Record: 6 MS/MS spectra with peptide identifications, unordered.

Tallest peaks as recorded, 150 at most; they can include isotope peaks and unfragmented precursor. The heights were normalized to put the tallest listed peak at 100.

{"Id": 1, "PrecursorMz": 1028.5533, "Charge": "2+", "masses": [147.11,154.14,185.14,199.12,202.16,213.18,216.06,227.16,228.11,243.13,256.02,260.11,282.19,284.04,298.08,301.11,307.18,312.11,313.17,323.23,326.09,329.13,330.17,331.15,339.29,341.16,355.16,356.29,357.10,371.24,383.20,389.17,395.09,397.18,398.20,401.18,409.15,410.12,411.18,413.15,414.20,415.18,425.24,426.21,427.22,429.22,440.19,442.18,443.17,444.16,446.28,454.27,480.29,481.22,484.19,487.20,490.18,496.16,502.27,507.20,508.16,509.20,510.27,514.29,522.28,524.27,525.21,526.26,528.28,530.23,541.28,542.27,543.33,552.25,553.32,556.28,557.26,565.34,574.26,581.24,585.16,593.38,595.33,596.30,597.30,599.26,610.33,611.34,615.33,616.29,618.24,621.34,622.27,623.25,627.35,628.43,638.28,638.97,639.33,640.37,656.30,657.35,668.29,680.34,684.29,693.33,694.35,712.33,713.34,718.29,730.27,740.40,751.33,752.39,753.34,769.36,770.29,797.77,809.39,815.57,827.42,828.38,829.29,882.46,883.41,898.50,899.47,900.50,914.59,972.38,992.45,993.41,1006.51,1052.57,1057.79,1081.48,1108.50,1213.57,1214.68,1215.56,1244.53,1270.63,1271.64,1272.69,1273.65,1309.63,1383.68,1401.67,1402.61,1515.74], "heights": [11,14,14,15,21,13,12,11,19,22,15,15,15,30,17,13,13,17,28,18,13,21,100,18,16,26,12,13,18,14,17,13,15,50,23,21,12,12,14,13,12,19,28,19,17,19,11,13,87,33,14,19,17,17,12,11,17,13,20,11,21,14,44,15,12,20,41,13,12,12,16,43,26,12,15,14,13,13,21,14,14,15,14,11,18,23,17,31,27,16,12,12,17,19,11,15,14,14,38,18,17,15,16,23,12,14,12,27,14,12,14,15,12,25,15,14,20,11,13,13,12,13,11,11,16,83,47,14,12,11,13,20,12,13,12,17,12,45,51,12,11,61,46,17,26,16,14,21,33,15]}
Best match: NSQLVLMGPSMPWLLELK
Estimated confidence: secure
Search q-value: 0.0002
Marked peaks: 147.11 is y1; 202.16 is b2; 243.13 is y2-NH3; 260.11 is y2; 312.11 is b3-H2O; 330.17 is b3; 389.17 is y3; 415.18 is a4; 425.24 is b4-H2O; 443.17 is b4; 444.16 is b4 isotope; 502.27 is y4; 514.29 is a5; 524.27 is b5-H2O; 525.21 is b5-NH3; 526.26 is b5-NH3 isotope; 542.27 is b5; 615.33 is y5; 627.35 is a6; 638.28 is b6-NH3; 769.36 is b7-NH3; 898.50 is y7; 899.47 is y7 isotope; 1213.57 is y10; 1270.63 is y11; 1271.64 is y11 isotope; 1383.68 is y12-H2O; 1401.67 is y12

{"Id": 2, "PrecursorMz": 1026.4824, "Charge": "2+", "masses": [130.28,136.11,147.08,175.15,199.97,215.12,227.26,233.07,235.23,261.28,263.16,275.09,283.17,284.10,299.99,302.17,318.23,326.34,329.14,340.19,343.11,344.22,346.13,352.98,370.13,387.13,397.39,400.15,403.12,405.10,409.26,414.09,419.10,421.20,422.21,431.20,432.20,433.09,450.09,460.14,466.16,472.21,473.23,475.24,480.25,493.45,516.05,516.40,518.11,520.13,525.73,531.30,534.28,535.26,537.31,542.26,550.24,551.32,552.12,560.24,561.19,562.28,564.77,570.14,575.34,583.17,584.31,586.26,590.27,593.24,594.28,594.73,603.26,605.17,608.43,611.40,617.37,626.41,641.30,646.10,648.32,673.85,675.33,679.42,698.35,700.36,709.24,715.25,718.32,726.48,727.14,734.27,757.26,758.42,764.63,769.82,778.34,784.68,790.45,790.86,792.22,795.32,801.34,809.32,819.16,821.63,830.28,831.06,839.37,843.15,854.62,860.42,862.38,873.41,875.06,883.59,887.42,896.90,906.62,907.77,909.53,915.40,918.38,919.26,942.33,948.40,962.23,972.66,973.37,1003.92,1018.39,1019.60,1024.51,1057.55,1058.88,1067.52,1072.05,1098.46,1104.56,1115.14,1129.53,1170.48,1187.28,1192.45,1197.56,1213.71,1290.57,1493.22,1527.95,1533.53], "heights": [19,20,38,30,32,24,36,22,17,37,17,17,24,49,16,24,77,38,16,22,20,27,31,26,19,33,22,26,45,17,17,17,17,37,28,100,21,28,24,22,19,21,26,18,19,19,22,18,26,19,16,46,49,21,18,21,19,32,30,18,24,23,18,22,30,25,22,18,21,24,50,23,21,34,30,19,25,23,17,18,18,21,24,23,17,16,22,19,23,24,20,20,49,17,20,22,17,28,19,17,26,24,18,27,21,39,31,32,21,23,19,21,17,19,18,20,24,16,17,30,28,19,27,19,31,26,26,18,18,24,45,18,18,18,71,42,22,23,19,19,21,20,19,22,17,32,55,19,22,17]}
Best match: EGDFILSSGQSSSYYINGK
Estimated confidence: secure
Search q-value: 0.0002
Marked peaks: 136.11 is immonium Y; 147.08 is y1; 284.10 is b3-H2O; 302.17 is b3; 318.23 is y3; 431.20 is y4; 432.20 is y4 isotope; 594.28 is y5; 675.33 is b6; 757.26 is y6; 758.42 is y6 isotope; 1018.39 is y9; 1129.53 is y10-NH3; 1290.57 is y12

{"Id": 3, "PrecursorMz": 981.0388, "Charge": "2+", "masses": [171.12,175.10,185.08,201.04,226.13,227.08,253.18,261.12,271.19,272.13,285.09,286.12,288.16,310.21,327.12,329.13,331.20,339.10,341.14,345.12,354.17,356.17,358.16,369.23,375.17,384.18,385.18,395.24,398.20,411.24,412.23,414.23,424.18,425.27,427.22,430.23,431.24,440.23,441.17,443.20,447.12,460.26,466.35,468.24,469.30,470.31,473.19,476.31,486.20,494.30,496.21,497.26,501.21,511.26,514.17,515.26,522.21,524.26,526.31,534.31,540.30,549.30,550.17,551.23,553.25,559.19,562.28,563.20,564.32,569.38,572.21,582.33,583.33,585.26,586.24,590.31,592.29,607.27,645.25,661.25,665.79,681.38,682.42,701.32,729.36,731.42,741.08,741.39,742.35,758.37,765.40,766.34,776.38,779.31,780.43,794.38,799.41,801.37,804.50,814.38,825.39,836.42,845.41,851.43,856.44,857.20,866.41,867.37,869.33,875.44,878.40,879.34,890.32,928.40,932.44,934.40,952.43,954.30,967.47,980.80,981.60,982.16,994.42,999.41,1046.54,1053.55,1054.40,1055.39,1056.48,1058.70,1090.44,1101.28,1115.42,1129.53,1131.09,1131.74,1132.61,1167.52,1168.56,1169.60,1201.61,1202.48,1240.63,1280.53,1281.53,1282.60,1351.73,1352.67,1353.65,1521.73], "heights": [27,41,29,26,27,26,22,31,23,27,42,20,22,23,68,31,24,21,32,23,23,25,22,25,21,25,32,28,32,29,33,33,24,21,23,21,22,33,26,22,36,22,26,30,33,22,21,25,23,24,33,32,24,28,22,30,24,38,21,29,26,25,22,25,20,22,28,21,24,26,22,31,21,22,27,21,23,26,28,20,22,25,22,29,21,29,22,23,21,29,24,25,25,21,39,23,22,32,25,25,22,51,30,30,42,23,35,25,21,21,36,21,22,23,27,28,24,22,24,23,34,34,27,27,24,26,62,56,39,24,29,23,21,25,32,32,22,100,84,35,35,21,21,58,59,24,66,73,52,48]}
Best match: VLGGIGIAIISTSSGIMTDR
Estimated confidence: secure
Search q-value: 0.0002
Marked peaks: 175.10 is y1; 185.08 is a2; 272.13 is y2-H2O; 327.12 is b4; 412.23 is a5; 440.23 is b5; 469.30 is a6; 522.21 is y4; 582.33 is a7; 592.29 is b7-H2O; 681.38 is b8; 776.38 is b9-H2O; 779.31 is y7; 794.38 is b9; 866.41 is y8; 967.47 is y9; 1054.40 is y10; 1167.52 is y11; 1168.56 is y11 isotope; 1280.53 is y12; 1351.73 is y13; 1521.73 is y15

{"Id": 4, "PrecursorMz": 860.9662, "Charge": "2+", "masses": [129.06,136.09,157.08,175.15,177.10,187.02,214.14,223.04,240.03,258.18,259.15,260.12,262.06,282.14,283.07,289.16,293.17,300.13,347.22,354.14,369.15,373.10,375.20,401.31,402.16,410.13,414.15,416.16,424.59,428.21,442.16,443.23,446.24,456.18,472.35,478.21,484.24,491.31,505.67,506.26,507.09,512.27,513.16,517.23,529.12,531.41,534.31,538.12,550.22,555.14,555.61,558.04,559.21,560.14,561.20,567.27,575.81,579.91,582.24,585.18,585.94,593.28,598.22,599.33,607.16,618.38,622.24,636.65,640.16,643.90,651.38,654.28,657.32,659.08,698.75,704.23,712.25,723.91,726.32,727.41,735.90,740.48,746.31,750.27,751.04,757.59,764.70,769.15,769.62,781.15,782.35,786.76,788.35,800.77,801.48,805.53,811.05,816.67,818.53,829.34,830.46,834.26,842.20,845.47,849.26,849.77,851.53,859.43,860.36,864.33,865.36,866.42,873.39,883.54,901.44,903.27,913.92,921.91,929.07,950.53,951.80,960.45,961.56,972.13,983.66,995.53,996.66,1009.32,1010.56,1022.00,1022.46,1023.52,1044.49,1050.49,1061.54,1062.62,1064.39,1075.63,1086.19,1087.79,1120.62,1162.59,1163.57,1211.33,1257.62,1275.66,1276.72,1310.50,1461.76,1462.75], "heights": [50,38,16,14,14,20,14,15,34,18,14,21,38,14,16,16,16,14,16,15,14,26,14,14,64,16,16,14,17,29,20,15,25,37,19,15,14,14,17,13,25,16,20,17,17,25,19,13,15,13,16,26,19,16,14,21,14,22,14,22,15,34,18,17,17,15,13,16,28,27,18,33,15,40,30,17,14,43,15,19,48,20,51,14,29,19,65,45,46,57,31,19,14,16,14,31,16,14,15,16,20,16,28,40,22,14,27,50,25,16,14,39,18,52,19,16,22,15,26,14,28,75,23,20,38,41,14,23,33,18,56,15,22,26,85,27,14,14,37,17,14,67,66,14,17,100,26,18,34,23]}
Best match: MKSVLTTTIASADLGGR
Estimated confidence: secure
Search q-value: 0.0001
Marked peaks: 157.08 is y1-H2O; 175.15 is y1; 214.14 is y2-H2O; 260.12 is b2; 289.16 is y3; 347.22 is b3; 402.16 is y4; 428.21 is b4-H2O; 446.24 is b4; 517.23 is y5; 531.41 is y11++ or a5; 657.32 is y7-H2O; 746.31 is y8; 960.45 is y10; 961.56 is y10 isotope; 1044.49 is y11-NH3; 1061.54 is y11; 1062.62 is y11 isotope; 1162.59 is y12; 1257.62 is y13-H2O; 1275.66 is y13; 1276.72 is y13 isotope; 1461.76 is y15; 1462.75 is y15 isotope

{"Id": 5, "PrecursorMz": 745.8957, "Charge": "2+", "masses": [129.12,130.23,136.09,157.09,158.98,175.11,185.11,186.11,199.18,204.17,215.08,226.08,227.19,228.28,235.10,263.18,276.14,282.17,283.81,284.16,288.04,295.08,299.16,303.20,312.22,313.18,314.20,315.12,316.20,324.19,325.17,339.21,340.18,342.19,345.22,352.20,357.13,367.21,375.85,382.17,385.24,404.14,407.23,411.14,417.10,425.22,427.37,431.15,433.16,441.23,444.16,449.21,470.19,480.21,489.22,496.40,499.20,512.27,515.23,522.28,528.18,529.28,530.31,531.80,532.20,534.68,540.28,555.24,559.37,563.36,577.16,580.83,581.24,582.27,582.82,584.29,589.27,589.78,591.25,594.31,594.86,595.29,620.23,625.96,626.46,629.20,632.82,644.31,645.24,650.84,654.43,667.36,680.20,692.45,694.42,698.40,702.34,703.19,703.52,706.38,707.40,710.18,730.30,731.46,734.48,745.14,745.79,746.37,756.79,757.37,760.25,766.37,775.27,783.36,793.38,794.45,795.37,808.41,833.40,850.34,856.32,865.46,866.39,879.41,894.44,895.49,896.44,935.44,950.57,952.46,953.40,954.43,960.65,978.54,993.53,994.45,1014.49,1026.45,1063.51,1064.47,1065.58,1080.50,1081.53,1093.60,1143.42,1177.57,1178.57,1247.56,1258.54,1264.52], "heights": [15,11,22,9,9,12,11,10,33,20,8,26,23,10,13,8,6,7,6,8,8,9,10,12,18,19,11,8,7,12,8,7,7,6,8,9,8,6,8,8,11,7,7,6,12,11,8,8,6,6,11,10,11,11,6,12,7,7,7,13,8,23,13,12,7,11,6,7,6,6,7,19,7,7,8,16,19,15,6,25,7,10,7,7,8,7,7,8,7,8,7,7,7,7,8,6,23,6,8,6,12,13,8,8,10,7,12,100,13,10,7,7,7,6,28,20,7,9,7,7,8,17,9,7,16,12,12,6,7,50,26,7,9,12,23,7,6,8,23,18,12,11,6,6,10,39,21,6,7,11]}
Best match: LLSPQSGTINFEGK
Estimated confidence: secure
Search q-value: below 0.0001
Marked peaks: 129.12 is y1-H2O; 199.18 is a2; 204.17 is y2; 314.20 is b3; 480.21 is y4; 522.28 is b5-NH3; 589.27 is y11++; 594.31 is y5; 626.46 is b6; 707.40 is y6; 808.41 is y7; 865.46 is y8; 866.39 is y8 isotope; 935.44 is y9-NH3; 952.46 is y9; 953.40 is y9 isotope; 993.53 is b10-H2O; 1080.50 is y10; 1081.53 is y10 isotope; 1177.57 is y11; 1178.57 is y11 isotope; 1247.56 is y12-NH3

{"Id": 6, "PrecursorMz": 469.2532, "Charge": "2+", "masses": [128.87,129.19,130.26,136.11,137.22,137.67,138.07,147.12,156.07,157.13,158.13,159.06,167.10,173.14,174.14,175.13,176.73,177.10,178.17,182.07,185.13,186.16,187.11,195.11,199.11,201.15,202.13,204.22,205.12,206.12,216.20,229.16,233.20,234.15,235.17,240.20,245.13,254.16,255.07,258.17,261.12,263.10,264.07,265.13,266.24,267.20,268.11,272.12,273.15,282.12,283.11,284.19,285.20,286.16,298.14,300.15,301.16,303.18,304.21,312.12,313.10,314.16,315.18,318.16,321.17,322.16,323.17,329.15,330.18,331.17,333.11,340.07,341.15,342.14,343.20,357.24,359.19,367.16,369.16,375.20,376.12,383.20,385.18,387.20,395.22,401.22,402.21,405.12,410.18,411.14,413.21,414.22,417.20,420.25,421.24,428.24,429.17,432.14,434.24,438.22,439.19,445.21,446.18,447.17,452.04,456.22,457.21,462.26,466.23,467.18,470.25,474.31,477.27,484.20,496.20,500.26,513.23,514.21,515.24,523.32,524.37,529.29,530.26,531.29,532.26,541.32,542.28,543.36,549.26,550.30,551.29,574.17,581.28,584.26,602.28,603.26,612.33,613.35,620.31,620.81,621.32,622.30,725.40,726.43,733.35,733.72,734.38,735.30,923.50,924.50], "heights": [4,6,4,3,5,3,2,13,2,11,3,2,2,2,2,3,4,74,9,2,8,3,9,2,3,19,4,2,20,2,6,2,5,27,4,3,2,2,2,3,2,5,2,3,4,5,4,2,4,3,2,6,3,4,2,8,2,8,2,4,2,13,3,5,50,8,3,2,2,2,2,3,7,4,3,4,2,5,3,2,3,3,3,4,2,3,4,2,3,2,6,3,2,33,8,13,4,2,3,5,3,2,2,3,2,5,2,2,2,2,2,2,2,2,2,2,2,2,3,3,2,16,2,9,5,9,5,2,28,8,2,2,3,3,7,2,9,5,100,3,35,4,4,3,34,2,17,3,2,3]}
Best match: GFIAEVSSK
Estimated confidence: secure
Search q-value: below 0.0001
Marked peaks: 147.12 is y1; 177.10 is a2; 187.11 is b2-H2O; 205.12 is b2; 234.15 is y2; 300.15 is b3-H2O; 303.18 is y3-H2O; 318.16 is b3; 321.17 is y3; 402.21 is y4-H2O; 420.25 is y4; 421.24 is y4 isotope; 531.29 is y5-H2O; 549.26 is y5; 550.30 is y5 isotope; 602.28 is y6-H2O; 620.31 is y6; 733.35 is y7

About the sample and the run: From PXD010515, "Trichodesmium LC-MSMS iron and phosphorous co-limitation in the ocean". The sample is from Trichodesmium erythraeum IMS101. The sample: strain: IMS101. The proteins had been digested by trypsin. Note that the instrument was Orbitrap Fusion. Fragment masses are of low resolution, good to about 0.5 m/z.